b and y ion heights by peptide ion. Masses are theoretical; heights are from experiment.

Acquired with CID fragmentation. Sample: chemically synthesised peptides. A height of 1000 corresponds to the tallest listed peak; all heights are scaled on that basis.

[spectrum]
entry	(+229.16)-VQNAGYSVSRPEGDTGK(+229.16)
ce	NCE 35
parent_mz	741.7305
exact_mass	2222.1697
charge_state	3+
peak_mz;Rel. Int.;ion
329.239;90;b1
376.276;40;y1
433.297;50;y2
457.297;80;b2
466.748;50;y7++
534.345;520;y3
544.799;20;y8++
571.340;70;b3
588.315;30;y9++
637.849;40;y10++
642.377;80;b4
646.351;170;b10++
649.372;30;y4
681.365;50;y11++
694.878;20;b11++
699.399;90;b5
706.393;220;y5
759.399;260;b12++
762.896;30;y12++
787.910;30;b13++
791.407;120;y13++
826.926;50;y14++
835.436;40;y6
845.423;1000;b14++
862.462;80;b6
883.947;160;y15++
895.947;40;b15++
924.458;20;b16++
932.489;350;y7
947.976;310;y16++
949.494;130;b7
1048.562;60;b8
1135.594;30;b9
1274.690;30;y10
1361.722;40;y11

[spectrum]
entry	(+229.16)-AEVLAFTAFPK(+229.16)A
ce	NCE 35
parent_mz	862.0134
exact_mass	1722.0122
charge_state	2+
peak_mz;Rel. Int.;ion
301.207;90;b1
430.250;360;b2
447.313;50;y2
505.797;10;y7++
529.318;340;b3
544.366;1000;y3
597.858;30;y9++
642.402;530;b4
647.392;20;y10++
691.434;410;y4
713.440;930;b5
762.471;330;y5
817.490;400;b11++
863.519;10;y6
961.556;290;b7
1010.587;470;y7
1032.593;280;b8
1081.624;400;y8
1179.661;480;b9
1194.708;300;y9
1276.714;10;b10
1293.777;150;y10
1422.819;70;y11

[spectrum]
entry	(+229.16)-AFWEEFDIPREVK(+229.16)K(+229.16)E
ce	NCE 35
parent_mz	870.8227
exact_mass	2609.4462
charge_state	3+
peak_mz;Rel. Int.;ion
301.207;30;b1
448.276;30;b2
505.318;10;y2
623.898;20;y6++
634.355;40;b3
672.424;80;y7++
728.966;1000;y8++
760.890;20;b10++
763.398;80;b4
786.480;20;y9++
825.412;30;b11++
860.014;50;y10++
862.576;20;y3
892.440;60;b5
924.535;70;y11++
961.645;20;y4
989.057;20;y12++
1039.509;30;b6
1053.575;10;b13++
1082.096;90;y13++
1090.687;20;y5
1154.536;410;b7
1155.630;300;y14++
1267.620;30;b8
1343.841;10;y7
1456.925;30;y8

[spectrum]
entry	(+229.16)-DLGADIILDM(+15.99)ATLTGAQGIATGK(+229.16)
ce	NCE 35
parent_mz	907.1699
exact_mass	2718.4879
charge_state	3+
peak_mz;Rel. Int.;ion
345.197;82;b1
359.737;82;y5++
376.276;796;y1
388.247;20;y6++
433.297;817;y2
452.277;61;y7++
458.281;163;b2
487.795;225;y8++
515.303;82;b3
516.306;102;y9++
534.345;796;y3
566.830;82;y10++
586.340;245;b4
605.382;1000;y4
673.896;143;y12++
701.367;184;b5
709.414;122;y13++
718.466;633;y5
775.488;1000;y6
782.932;163;y14++
814.451;408;b6
840.445;163;y15++
896.987;265;y16++
927.535;429;b7
953.529;61;y17++
974.583;225;y8
1010.072;102;y18++
1031.605;510;y9
1040.619;510;b8
1067.585;102;y19++
1103.104;82;y20++
1131.614;367;y21++
1132.652;470;y10
1155.646;184;b9
1188.156;82;y22++
1245.736;347;y11
1302.681;143;b10
1346.784;41;y12
1373.718;184;b11
1474.766;163;b12
1587.850;306;b13
1688.898;122;b14
1745.919;20;b15
1816.956;61;b16
1945.015;20;b17

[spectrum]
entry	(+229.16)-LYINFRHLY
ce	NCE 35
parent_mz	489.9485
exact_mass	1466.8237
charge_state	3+
peak_mz;Rel. Int.;ion
182.081;90;y1
295.165;120;y2
343.254;30;b1
368.200;20;y5++
425.222;60;y6++
432.224;20;y3
506.318;130;b2
518.811;210;b6++
587.340;980;b7++
588.325;1000;y4
619.402;70;b3
643.882;880;b8++
733.445;30;b4
735.394;50;y5
849.437;40;y6

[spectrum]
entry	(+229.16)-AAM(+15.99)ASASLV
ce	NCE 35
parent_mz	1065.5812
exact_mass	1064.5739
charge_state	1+
peak_mz;Rel. Int.;ion
301.207;20;b1
372.244;100;b2
519.280;110;b3
590.317;140;b4
677.349;230;b5
748.386;420;b6
765.381;20;y8
835.418;650;b7
948.502;1000;b8

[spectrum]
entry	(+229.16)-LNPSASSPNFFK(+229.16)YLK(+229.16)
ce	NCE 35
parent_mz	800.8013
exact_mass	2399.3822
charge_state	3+
peak_mz;Rel. Int.;ion
343.254;170;b1
376.276;180;y1
457.297;320;b2
489.360;100;y2
505.344;70;y4++
554.350;20;b3
578.878;100;y5++
641.382;60;b4
652.423;320;y3
709.434;20;y7++
712.419;110;b5
757.960;500;y8++
844.992;180;y10++
874.990;270;b12++
880.511;150;y11++
886.483;150;b7
924.027;80;y12++
956.522;210;b13++
972.553;1000;y13++
1009.681;110;y4
1013.064;140;b14++
1029.575;560;y14++
1097.579;50;b9
1156.749;70;y5
1244.647;30;b10
1303.818;20;y6
1391.716;30;b11
1417.861;20;y7
1514.914;80;y8
1601.946;20;y9
1688.978;20;y10

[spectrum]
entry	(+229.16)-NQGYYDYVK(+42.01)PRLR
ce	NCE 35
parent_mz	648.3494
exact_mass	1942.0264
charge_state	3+
peak_mz;Rel. Int.;ion
271.182;30;y4++
288.203;10;y2
344.213;20;b1
356.235;30;y5++
405.769;20;y6++
472.272;30;b2
487.301;1000;y7++
529.293;40;b3
541.357;80;y4
544.814;20;y8++
626.346;100;y9++
692.357;100;b4
711.462;50;y5
736.388;30;y11++
800.418;20;y12++
810.531;20;y6
828.423;80;b11++
855.420;30;b5
884.965;110;b12++
970.447;500;b6
973.594;30;y7
1133.510;30;b7
1232.578;30;b8
1402.684;10;b9

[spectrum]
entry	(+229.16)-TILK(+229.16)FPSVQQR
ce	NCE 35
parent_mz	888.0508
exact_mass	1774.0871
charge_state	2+
peak_mz;Rel. Int.;ion
303.178;100;y2
331.218;260;b1
357.698;10;y6++
431.236;120;y3
444.302;330;b2
530.305;180;y4
531.360;170;b5++
557.386;280;b3
579.886;20;b6++
609.861;290;y8++
617.337;140;y5
623.402;120;b7++
666.404;200;y9++
672.936;120;b8++
714.389;1000;y6
722.945;470;y10++
736.966;290;b9++
800.995;520;b10++
861.458;880;y7
914.644;830;b4
1061.712;870;b5
1158.765;60;b6
1218.716;600;y8
1245.797;60;b7
1331.800;540;y9
1344.865;200;b8
1444.884;410;y10
1472.924;80;b9
1600.983;300;b10

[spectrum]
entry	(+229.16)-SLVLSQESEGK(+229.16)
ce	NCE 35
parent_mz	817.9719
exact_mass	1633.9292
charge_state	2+
peak_mz;Rel. Int.;ion
317.202;240;b1
376.276;280;y1
430.286;530;b2
433.297;530;y2
529.355;950;b3
553.798;10;y8++
562.340;120;y3
603.332;20;y9++
642.439;760;b4
649.372;660;y4
659.874;30;y10++
729.471;300;b5
778.414;330;y5
857.529;230;b6
906.473;190;y6
986.572;520;b7
993.505;1000;y7
1073.604;120;b8
1106.589;980;y8
1202.647;450;b9
1205.657;420;y9
1259.668;160;b10
1318.742;130;y10

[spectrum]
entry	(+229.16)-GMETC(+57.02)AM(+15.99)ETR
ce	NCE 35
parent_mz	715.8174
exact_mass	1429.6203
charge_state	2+
peak_mz;Rel. Int.;ion
276.167;1000;y2
287.192;70;b1
405.209;60;y3
418.232;140;b2
507.205;10;y8++
547.275;460;b3
552.245;20;y4
623.282;40;y5
648.322;130;b4
783.312;50;y6
808.353;130;b5
879.390;240;b6
884.360;330;y7
1013.403;120;y8
1026.426;180;b7
1144.443;80;y9
1155.468;950;b8
1256.516;120;b9